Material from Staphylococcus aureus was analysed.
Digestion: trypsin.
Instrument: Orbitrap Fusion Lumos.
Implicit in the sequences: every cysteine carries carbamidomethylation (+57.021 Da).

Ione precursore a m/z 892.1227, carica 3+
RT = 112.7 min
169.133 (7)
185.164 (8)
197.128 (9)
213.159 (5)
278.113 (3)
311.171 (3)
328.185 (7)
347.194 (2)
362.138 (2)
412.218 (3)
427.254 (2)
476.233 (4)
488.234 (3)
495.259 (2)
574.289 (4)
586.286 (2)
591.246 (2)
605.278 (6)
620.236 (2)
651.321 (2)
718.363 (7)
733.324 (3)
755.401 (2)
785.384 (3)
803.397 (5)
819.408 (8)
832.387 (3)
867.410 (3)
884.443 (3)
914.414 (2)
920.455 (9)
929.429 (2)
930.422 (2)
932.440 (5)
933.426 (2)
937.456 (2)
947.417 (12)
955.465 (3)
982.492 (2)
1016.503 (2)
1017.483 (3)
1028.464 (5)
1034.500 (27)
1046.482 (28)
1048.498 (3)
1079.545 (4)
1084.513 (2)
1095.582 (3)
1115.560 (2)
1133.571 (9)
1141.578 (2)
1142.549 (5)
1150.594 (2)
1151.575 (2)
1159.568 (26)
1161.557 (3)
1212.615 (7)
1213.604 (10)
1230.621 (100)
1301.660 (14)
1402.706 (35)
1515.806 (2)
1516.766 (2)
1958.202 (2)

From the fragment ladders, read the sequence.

The precursor at m/z 892.1227 with charge 3+ has a neutral mass of 2673.346 Da.

The y series is read from the C-terminus and starts from water plus a proton (19.018):
y ion 347.194: +328.176 = a stretch of undetermined residues
y ion 476.233: +129.039 = E
y ion 605.278: +129.045 = E
y ion 718.363: +113.085 = L/I
y ion 819.408: +101.045 = T
y ion 920.455: +101.047 = T
y ion 1034.500: +114.045 = N
y ion 1133.571: +99.071 = V
y ion 1230.621: +97.050 = P
y ion 1301.660: +71.039 = A
y ion 1402.706: +101.046 = T
y ion 1515.806: +113.100 = L/I
From the final y ion to the full peptide (MH+): 1158.55 = a stretch of undetermined residues

b series, reading in from the N-terminus, initial value a proton (1.007):
b2 213.159: +212.152 = a gap (could be L/I + V, in either order)
b3 328.185: +115.026 = D
b4 427.254: +99.069 = V
b5 574.289: +147.035 = M(+15.99)
b7 803.397: +229.108 = a gap (could be Q + T, in either order)
b8 932.440: +129.043 = E
b9 1046.482: +114.042 = N
b10 1159.568: +113.086 = L/I

Reading, N- to C-terminus: (212.152 Da)DVM[Oxidation](229.108 Da)ENLLTAPVNTTLEE(328.176 Da) (unresolved stretches are given as masses). Mass does not tell L from I, so L stands for either.

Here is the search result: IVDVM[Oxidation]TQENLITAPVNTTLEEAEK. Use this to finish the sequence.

- IV: calculated 212.152, observed 212.152
- TQ: calculated 229.106, observed 229.108
- AEK: calculated 328.175, observed 328.176
Total: 2673.342 Da calculated, 2673.346 Da from the precursor.

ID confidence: 0.99
Assigned peaks: y3 = 347.194, y4 = 476.233, y5 = 605.278, y6 = 718.363, y7 = 819.408, y8 = 920.455, y9 = 1034.500, y10 = 1133.571, y11 = 1230.621, y12 = 1301.660, y13 = 1402.706, y14 = 1515.806, b2 = 213.159, b3 = 328.185, b4 = 427.254, b5 = 574.289, b7 = 803.397, b8 = 932.440, b9 = 1046.482, b10 = 1159.568, y9-NH3 = 1017.483, y10-H2O = 1115.560, y11-H2O = 1212.615, y11-NH3 = 1213.604, b7-H2O = 785.384, b9-H2O = 1028.464, b10-NH3 = 1142.549, a2 = 185.164, internal-PV-CO = 169.133, internal-PV = 197.128, internal-PVN = 311.171, internal-DVM[Oxidation] = 362.138, internal-PVNT = 412.218